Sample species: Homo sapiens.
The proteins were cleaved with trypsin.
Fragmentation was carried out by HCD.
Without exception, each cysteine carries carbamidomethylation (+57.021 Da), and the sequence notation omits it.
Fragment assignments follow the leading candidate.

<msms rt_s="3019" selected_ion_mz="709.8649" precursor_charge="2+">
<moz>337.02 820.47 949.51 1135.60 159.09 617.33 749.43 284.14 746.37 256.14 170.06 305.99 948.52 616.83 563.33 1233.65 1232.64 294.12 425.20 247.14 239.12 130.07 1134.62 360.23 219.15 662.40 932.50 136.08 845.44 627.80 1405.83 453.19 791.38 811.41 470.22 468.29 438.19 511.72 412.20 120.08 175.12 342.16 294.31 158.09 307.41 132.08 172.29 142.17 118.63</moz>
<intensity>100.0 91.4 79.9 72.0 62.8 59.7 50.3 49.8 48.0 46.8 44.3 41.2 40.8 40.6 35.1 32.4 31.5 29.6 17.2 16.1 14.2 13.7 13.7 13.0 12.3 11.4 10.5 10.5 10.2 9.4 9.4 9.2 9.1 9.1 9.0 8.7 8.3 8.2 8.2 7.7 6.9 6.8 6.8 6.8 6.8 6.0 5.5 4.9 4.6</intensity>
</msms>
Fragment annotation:
* 175.12 = y1 +R
* 563.33 = y5
* 662.40 = y6 +V
* 749.43 = y7 +S
* 820.47 = y8 +A
* 949.51 = y9 +Q(deam)
* 1135.60 = y10 +W
* 1232.64 = y11 +P
* 616.83 = y11²⁺
* 284.14 = b2 +WP
* 470.22 = b3 +W
* 158.09 = y1-NH3
* 932.50 = y9-NH3
* 256.14 = a2
* 120.08 = imm. F
* 159.09 = imm. W
* 617.33 = y11²⁺ iso1
* 1233.65 = y11 iso1
Assignment: WPWQ(deam)ASVALGFR
Chance of being right: 99%
Modified residues: deamidation on Q4; Calculated monoisotopic mass: 1417.7143 Da; Mass error: +0.7 ppm; Intensity explained: 56%; Bond coverage: 8 of 11; Source protein: Transmembrane protease serine 5 (TMPRSS5, Q9H3S3); Protein positions: 229-240; Measured neutral mass: 1417.715 Da; Order taken from the database: A8-F11